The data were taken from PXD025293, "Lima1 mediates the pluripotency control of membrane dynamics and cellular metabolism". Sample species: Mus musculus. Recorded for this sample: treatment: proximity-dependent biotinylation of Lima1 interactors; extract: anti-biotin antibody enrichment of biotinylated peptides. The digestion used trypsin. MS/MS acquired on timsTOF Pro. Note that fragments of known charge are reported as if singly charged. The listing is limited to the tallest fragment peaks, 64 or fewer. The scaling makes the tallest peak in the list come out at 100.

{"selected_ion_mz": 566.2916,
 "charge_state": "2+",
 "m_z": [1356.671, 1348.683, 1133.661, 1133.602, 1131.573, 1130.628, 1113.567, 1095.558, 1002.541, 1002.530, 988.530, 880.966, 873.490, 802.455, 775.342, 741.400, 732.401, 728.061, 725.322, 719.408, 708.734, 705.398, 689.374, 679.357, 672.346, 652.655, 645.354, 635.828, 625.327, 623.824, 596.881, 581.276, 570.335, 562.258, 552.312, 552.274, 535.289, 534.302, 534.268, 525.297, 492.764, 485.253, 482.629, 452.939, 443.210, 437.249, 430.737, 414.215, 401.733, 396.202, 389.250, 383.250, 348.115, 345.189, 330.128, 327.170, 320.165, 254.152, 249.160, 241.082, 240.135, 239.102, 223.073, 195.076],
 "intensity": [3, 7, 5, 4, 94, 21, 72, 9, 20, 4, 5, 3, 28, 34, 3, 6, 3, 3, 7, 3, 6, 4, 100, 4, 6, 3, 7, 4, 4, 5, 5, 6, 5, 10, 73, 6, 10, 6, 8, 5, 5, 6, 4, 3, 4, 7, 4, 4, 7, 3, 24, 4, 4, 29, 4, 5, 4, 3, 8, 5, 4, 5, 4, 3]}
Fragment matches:
241.082 b2-H2O
330.128 b3
345.189 y5(2+)
389.250 y3
401.733 y6(2+)
414.215 LHY internal
437.249 y7(2+)
443.210 b4
485.253 ALHY internal
492.764 y8-H2O(2+)
534.302 y4-H2O
535.289 y4-NH3
552.312 y4
562.258 b5-H2O
672.346 y5-NH3
689.374 y5
725.322 b6-H2O
802.455 y6
873.490 y7
1002.541 y8
1131.573 prec
Assignment: EEALHYLTR (prob. 0.99)
Chemical formula: C50H78N14O16; Precursor mass error: -3.0 ppm; Backbone bonds with an ion: 6 of 8; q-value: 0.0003; Peptide ends: one end was not made by the enzyme